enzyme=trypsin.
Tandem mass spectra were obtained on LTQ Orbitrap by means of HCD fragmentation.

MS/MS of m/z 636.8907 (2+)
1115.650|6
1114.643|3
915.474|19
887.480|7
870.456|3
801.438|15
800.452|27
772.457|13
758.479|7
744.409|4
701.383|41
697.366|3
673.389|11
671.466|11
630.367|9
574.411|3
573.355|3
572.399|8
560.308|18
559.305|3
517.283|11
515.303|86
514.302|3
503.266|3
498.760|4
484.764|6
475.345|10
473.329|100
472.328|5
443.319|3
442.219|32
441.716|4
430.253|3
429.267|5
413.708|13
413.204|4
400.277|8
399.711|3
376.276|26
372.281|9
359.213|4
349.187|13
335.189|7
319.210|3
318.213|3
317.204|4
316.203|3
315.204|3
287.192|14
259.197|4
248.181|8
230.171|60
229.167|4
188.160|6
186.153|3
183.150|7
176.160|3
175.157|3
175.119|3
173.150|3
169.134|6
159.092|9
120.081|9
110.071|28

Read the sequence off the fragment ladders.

The precursor, m/z 636.8907 with charge state 2+, has neutral mass 1271.767 Da.

y series | from C-terminus | start H2O + H+ (19.018):
y1 376.276: +357.258 = K(+229.16)
y2 473.329: +97.053 = P
y3 572.399: +99.070 = V
y4 758.479: +186.080 = W
Last y ion to whole peptide (MH+): 514.30 = possibly E + R, or V + W, after taking off the terminal +229.16 (order not shown)

b ions: N-terminus first, starting mass one proton (1.007):
b1 287.192: +286.185 = G with the terminal +229.16
b2 400.277: +113.085 = L/I
b3 515.303: +115.026 = D
b4 701.383: +186.080 = W
b5 800.452: +99.069 = V
Subtract the last b ion from the whole peptide (MH+, less water): 454.31 = possibly K(+229.16) + P (order not shown)

The matching peptide is (+229.16)-GLDWVPK(+229.16); 1271.764 Da is its calculated mass. Note that the steps do not separate L from I.

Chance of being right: 0.99
Fragment ions: {"159.092": "Imm-W", "230.171": "intact tag", "259.197": "a1", "287.192": "b1", "372.281": "a2", "376.276": "y1", "400.277": "b2", "473.329": "y2", "515.303": "b3", "572.399": "y3", "673.389": "a4", "701.383": "b4", "758.479": "y4", "772.457": "a5", "800.452": "b5"}